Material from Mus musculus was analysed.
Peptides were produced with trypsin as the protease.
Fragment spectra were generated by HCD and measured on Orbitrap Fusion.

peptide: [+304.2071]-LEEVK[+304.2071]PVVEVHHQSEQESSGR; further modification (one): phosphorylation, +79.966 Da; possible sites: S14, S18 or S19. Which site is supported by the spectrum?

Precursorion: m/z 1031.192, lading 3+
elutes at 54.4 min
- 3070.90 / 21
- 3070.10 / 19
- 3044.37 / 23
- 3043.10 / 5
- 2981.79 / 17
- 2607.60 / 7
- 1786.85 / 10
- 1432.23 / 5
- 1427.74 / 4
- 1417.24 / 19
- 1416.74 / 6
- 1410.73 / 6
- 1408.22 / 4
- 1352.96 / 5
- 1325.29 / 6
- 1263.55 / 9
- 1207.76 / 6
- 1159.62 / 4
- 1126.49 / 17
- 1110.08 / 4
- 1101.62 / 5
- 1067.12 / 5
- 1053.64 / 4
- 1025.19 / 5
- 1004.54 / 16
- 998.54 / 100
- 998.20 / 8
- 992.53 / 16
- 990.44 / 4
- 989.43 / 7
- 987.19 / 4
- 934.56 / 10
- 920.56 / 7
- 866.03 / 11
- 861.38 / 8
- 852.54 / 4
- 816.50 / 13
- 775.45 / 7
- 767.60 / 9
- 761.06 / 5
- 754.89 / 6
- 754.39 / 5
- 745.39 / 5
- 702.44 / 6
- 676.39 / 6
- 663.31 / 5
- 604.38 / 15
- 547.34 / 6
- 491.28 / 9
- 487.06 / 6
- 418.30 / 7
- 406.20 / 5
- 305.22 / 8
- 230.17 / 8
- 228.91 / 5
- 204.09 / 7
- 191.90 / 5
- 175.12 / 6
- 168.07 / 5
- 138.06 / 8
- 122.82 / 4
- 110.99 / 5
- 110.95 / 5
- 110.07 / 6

The fragment evidence, y4 at 406.20 and y6 at 663.31, agrees with S14 but not with S18. S14 accounts for y4 at 406.20 and y6 at 663.31, which S19 cannot do. It sits on S14: [+304.2071]-LEEVK[+304.2071]PVVEVHHQS[+79.9663]EQESSGR.

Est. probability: 0.99
Peak assignments: 998.54 (prec-H3PO4^3+) | 1126.49 (y10-H3PO4) | 604.38 (b5^2+) | 816.50 (b9^2+) | 866.03 (b10^2+) | 1786.85 (y16-H3PO4) | 934.56 (b11^2+) | 1263.55 (y11-H3PO4) | 305.22 (whole tag) | 861.38 (y8-H3PO4) | 775.45 (b4) | 989.43 (y9-H3PO4) | 418.30 (b1) | 702.44 (b7^2+) | 547.34 (b2) | 175.12 (y1) | 676.39 (b3) | 110.07 (immonium H) | 1207.76 (b5) | 1025.19 (prec-H2O^3+) | 663.31 (y6) | 406.20 (y4) | 1067.12 (b13^2+) | 1110.08 (y17-H3PO4^2+) | 1159.62 (y18-H3PO4^2+)